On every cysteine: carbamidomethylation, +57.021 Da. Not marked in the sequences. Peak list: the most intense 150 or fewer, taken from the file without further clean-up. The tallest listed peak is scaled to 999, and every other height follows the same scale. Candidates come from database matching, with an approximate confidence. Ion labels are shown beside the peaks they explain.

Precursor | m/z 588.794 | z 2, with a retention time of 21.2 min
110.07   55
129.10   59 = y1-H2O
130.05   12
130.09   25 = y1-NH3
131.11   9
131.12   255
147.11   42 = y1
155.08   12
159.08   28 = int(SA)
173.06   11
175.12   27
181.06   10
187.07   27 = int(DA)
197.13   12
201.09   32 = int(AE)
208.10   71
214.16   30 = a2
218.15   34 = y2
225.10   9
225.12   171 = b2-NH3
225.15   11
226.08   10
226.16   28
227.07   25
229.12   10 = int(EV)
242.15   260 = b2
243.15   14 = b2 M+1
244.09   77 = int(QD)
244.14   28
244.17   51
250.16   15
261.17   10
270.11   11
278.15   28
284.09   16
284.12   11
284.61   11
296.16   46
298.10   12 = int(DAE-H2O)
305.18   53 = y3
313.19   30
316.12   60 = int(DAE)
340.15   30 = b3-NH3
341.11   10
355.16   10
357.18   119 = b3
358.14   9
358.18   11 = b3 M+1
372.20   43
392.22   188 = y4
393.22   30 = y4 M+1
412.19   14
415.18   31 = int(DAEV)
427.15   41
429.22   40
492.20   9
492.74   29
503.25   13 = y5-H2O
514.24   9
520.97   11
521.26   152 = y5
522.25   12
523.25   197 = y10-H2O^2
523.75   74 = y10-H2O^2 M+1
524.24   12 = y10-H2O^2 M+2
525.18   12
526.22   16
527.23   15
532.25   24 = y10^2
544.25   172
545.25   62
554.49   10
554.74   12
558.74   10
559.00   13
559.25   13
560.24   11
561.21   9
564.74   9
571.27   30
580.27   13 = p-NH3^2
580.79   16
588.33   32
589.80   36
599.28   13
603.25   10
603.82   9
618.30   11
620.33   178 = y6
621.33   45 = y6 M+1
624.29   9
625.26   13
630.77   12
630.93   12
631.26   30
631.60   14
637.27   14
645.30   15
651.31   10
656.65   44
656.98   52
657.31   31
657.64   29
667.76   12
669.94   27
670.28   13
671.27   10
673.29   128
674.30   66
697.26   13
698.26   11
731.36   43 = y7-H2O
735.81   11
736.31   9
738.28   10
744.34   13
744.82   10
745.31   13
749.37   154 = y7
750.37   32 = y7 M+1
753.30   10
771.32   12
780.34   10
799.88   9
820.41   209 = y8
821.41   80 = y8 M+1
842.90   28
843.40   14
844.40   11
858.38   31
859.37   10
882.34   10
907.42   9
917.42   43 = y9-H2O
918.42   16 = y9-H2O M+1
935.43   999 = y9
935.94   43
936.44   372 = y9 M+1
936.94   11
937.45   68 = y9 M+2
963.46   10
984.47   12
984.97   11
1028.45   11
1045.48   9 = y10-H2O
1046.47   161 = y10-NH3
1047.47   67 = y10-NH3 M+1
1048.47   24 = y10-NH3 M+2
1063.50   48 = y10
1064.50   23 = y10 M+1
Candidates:
1. LQDAEVESSAK (confident, 99%)
Formula: C48H81N13O21; Bond coverage: 10 of 10; Protein match: Opioid growth factor receptor (OGFR, Q9NZT2); Measured neutral mass: 1175.573 Da; Order not shown by the fragments: none

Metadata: This sample is of Homo sapiens origin. The data were collected using HCD fragmentation.